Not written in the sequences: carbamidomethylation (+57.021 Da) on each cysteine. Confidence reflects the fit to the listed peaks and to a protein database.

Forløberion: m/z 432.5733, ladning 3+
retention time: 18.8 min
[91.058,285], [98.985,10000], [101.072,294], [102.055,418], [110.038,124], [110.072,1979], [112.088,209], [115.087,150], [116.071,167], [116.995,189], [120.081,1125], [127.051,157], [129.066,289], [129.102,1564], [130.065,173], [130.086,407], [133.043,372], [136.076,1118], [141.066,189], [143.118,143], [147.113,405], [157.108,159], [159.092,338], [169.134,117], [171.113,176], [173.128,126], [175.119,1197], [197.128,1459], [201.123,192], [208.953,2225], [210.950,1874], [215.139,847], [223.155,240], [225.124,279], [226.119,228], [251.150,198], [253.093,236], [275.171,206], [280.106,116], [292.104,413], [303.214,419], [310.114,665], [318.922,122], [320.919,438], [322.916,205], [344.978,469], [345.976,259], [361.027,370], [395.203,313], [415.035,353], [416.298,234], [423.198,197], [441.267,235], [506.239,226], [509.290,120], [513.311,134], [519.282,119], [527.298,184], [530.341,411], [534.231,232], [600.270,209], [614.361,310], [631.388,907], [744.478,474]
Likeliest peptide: ELGDHITNLKR
Assignment confidence: almost certain
PTMs: none; Explained intensity: 25%; Backbone bonds with an ion: 8 of 10; Order not shown by the fragments: E1-L2, G3-D4
Explained peaks: {"a1": 102.055, "imm. H": 110.072, "imm. R-17": 112.088, "y1-18": 157.108, "y1": 175.119, "a2": 215.139, "b2-18": 225.124, "y2": 303.214, "internal GDH": 310.114, "y3": 416.298, "internal LGDH": 423.198, "y7^2": 441.267, "y4-17": 513.311, "y9^2": 527.298, "y4": 530.341, "b5-18": 534.231, "y5-17": 614.361, "y5": 631.388, "y6": 744.478}

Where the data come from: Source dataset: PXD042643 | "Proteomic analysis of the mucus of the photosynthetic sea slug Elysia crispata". Organism(s): Elysia crispata. Sample details: material: mucus; time: adult. Protein digestion was performed with trypsin. Instrument: Q Exactive, HCD.